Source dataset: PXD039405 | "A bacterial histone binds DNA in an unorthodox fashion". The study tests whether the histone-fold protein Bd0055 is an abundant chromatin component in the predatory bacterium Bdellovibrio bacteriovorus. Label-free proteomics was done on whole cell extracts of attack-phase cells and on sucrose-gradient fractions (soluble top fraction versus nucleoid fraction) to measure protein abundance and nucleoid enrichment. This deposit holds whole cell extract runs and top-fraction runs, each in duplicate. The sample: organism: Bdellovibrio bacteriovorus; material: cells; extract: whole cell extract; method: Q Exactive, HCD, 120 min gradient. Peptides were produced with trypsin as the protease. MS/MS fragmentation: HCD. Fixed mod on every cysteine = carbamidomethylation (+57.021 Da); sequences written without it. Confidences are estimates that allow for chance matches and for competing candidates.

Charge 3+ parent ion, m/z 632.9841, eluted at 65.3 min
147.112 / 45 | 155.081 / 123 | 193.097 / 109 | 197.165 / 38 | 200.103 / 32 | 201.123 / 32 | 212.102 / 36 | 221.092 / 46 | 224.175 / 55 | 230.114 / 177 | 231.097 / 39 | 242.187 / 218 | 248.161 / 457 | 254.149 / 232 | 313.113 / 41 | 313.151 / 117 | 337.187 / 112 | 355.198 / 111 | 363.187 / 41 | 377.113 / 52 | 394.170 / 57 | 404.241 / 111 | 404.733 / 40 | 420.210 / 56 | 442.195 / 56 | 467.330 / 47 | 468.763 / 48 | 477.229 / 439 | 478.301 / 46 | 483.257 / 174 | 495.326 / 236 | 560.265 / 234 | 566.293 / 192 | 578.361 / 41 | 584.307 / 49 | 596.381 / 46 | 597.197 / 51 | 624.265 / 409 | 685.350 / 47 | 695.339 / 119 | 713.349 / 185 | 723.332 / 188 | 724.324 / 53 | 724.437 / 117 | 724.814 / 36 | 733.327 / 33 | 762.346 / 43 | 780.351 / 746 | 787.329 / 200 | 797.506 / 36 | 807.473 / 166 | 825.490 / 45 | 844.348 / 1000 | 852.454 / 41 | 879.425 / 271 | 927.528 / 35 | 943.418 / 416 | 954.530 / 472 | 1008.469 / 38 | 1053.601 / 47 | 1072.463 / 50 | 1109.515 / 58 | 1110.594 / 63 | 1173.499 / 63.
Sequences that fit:
  KLPGVTQTEVGYM(ox)GGDTK	99%
Modifications: oxidation on M13
Formula: C81H133N21O29S
Intensity explained: 84%
Backbone bonds with an ion: 14 of 17
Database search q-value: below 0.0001
Precursor neutral mass: 1895.930 Da
Order taken from the database: K1-L2, P3-V5
Identified fragments:
m/z 147.112: y1
m/z 155.081: internal PG
m/z 193.097: internal GY-CO
m/z 201.123: internal VT
m/z 221.092: internal GY
m/z 224.175: b2-H2O
m/z 230.114: y5-H2O 2+
m/z 231.097: internal TE
m/z 242.187: b2
m/z 248.161: y2
m/z 254.149: internal PGV
m/z 355.198: internal PGVT
m/z 363.187: y3
m/z 377.113: internal M(ox)GGD
m/z 394.170: y7 2+
m/z 404.241: b8-H2O 2+
m/z 404.733: b8-NH3 2+
m/z 420.210: y4
m/z 468.763: b9-H2O 2+
m/z 477.229: y5
m/z 478.301: b5-NH3
m/z 483.257: internal PGVTQ
m/z 495.326: b5
m/z 560.265: y6-CH4SO
m/z 578.361: b6-H2O
m/z 584.307: internal PGVTQT
m/z 596.381: b6
m/z 624.265: y6
m/z 723.332: y7-CH4SO
m/z 724.437: b7
m/z 780.351: y8-CH4SO
m/z 787.329: y7
m/z 807.473: b8-H2O
m/z 825.490: b8
m/z 844.348: y8
m/z 879.425: y9-CH4SO
m/z 943.418: y9
m/z 954.530: b9
m/z 1008.469: y10-CH4SO
m/z 1053.601: b10
m/z 1072.463: y10
m/z 1109.515: y11-CH4SO
m/z 1173.499: y11